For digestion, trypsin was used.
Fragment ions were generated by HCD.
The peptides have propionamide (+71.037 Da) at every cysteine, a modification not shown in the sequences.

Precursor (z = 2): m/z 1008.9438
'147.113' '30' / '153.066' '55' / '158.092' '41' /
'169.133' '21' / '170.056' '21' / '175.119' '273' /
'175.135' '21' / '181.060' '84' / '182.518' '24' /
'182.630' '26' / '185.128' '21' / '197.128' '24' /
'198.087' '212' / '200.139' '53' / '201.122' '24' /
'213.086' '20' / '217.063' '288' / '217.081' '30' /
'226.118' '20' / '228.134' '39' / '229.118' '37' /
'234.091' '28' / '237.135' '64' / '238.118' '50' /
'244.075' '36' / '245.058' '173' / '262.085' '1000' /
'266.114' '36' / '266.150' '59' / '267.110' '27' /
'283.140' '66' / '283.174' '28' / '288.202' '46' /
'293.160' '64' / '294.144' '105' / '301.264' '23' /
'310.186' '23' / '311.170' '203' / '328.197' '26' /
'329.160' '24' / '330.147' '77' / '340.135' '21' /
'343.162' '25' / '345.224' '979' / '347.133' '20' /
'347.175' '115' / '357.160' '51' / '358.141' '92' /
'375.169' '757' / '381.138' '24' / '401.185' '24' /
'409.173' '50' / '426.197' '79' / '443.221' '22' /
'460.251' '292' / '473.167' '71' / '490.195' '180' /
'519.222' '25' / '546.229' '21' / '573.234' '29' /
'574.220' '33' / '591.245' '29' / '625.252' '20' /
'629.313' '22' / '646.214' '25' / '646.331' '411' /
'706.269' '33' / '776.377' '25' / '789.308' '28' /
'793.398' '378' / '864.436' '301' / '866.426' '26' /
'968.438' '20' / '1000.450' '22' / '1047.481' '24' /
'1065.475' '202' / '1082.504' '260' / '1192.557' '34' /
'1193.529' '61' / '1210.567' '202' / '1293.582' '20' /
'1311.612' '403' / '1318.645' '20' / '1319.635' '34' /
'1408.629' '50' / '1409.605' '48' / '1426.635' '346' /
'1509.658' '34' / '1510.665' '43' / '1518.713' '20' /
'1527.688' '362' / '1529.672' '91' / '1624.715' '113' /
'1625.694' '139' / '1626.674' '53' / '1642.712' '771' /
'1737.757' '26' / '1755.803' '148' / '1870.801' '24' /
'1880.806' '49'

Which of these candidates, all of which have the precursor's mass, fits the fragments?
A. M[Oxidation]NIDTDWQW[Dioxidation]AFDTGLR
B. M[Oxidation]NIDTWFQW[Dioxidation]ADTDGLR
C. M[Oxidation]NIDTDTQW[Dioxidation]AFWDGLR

C; M[Oxidation]NIDTDTQW[Dioxidation]AFWDGLR. Count of matched b and y ions: 13 for A, 12 for B and 19 for C.

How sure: fairly high
Peak identities:
- y(1)-NH3, 158.092
- y(1), 175.119
- b(2)-CH4SO, 198.087
- int(NI-CO), 200.139
- int(ID-CO), 201.122
- int(DT), 217.081
- int(NI), 228.134
- int(ID), 229.118
- a(2), 234.091
- b(2)-H2O, 244.075
- b(2)-NH3, 245.058
- b(2), 262.085
- y(2), 288.202
- b(3)-CH4SO, 311.170
- y(3)-NH3, 328.197
- int(NID), 343.162
- y(3), 345.224
- int(QW[Dioxidation]), 347.133
- a(3), 347.175
- b(3)-H2O, 357.160
- b(3)-NH3, 358.141
- b(3), 375.169
- b(4)-CH4SO, 426.197
- y(4)-NH3, 443.221
- y(4), 460.251
- b(4)-NH3, 473.167
- b(4), 490.195
- int(TQW[Dioxidation]A), 519.222
- b(5)-H2O, 573.234
- b(5)-NH3, 574.220
- b(5), 591.245
- y(5), 646.331
- b(6), 706.269
- y(6)-NH3, 776.377
- b(7)-H2O, 789.308
- y(6), 793.398
- y(7), 864.436
- y(8)-NH3, 1065.475
- y(8), 1082.504
- y(9)-H2O, 1192.557
- y(9)-NH3, 1193.529
- y(9), 1210.567
- y(10), 1311.612
- y(11)-H2O, 1408.629
- y(11)-NH3, 1409.605
- y(11), 1426.635
- y(12)-NH3, 1510.665
- y(12), 1527.688
- y(13)-NH3, 1625.694
- y(13), 1642.712
- y(14), 1755.803